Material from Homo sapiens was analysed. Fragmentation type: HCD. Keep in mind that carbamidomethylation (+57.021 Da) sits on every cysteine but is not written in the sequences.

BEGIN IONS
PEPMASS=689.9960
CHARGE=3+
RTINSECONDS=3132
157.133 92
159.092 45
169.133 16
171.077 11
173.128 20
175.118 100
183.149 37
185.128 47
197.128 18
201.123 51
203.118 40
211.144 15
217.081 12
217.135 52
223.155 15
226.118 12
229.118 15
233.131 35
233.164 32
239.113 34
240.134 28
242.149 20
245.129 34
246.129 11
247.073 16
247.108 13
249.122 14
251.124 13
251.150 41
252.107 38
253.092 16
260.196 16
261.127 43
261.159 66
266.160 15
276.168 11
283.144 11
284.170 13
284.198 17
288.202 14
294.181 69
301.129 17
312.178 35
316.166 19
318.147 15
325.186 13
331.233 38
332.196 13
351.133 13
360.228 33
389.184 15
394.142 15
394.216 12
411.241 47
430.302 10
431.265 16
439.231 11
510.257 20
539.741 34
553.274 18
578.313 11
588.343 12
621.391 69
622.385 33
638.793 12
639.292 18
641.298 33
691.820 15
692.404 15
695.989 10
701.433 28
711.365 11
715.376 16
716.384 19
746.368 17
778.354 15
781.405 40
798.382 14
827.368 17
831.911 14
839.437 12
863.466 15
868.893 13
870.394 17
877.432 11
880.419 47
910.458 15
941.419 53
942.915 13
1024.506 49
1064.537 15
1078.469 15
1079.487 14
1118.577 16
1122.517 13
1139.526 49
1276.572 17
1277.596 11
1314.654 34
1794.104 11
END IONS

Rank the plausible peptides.
1. ALFMDITHDNECPIVHR, probability 99%

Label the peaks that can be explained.
157.133 [a2], 175.118 [y1], 185.128 [b2], 312.178 [y2], 332.196 [b3], 394.142 [internal FMD], 394.216 [y3-NH3], 411.241 [y3], 621.391 [y5], 638.793 [y10^2+], 639.292 [y10^2+ M+1], 781.405 [y6], 868.893 [y14^2+], 870.394 [b15-NH3^2+], 910.458 [y7], 1024.506 [y8], 1122.517 [y9-NH3], 1139.526 [y9], 1276.572 [y10]

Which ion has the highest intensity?
m/z 175.118 = y1; the last residue (R), charge 1+.

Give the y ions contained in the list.
y1, y2, y3, y5, y6, y7, y8, y9, y10 and y14.

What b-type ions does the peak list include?
b2 and b3.